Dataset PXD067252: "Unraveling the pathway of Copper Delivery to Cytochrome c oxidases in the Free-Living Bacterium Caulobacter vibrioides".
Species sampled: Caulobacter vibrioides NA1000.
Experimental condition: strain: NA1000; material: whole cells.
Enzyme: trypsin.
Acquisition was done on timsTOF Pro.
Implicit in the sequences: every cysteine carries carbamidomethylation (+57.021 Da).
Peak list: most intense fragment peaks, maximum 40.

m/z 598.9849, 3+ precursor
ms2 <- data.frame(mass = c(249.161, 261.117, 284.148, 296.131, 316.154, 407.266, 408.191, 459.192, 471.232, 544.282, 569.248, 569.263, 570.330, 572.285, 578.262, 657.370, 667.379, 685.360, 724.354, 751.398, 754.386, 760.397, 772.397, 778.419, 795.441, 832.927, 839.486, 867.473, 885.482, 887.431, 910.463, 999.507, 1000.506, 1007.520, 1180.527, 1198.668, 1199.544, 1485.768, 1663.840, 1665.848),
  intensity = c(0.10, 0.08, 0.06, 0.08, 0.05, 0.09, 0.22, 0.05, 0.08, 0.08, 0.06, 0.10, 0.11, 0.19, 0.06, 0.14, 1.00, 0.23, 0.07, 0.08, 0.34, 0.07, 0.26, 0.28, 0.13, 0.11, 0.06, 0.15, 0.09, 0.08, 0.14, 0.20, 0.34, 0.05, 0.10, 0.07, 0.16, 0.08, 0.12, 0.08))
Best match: LYGHTLSLDQPYFLK (confidence 0.99)
Chemical formula: C86H127N19O23
Calculated monoisotopic mass: 1793.9352 Da
Precursor error: -1.3 ppm
Share of listed intensity explained: 72%
Cleavages seen: 9 of 14
Protein match: Multidrug/protein/lipid ABC transporter family, ATP-binding and permease protein (CCNA_03383, A0A0H3CD50)
Location: 133-147
Annotation: [(249.16, "a2"), (407.27, "y3"), (408.19, "internal PYF"), (471.23, "b4"), (570.33, "y4"), (572.29, "b5"), (657.37, "a6"), (667.38, "y5"), (685.36, "b6"), (751.40, "y13-NH3++"), (754.39, "b7-H2O"), (772.40, "b7"), (778.42, "y6-NH3"), (795.44, "y6"), (832.93, "y14-NH3++"), (867.47, "b8-H2O"), (885.48, "b8"), (910.46, "y7"), (1000.51, "b9"), (1663.84, "y14-H2O")]